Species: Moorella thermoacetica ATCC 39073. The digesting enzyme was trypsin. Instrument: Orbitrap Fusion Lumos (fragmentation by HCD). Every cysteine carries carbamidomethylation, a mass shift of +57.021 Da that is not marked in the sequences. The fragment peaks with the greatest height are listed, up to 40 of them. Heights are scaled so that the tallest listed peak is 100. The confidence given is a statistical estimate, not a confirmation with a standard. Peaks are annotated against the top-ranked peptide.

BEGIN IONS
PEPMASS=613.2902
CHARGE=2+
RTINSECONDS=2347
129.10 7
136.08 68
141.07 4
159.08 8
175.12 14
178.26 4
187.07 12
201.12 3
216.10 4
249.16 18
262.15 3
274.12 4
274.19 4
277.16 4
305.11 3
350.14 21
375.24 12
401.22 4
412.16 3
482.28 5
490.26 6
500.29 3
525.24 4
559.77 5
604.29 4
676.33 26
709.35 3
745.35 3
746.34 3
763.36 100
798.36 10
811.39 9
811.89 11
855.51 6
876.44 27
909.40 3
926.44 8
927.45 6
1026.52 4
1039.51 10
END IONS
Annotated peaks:
  136.08 imm. Y
  159.08 a2
  175.12 y1
  187.07 b2
  201.12 IS internal
  249.16 YI-CO internal
  262.15 y2
  277.16 YI internal
  350.14 b3
  375.24 y3
  490.26 y4
  604.29 precursor-H2O^2+
  676.33 y6
  745.35 y7-H2O
  763.36 y7
  876.44 y8
  1039.51 y9
Best candidate: GEYISGEDLSR, 99%
Mods: none; Formula: C51H80N14O21; Calculated mass: 1224.5622 Da; Error: +2.9 ppm; Explained intensity: 74%; Cleavages seen: 8 of 10; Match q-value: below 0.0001; Order not shown by the fragments: G1-E2, G6-E7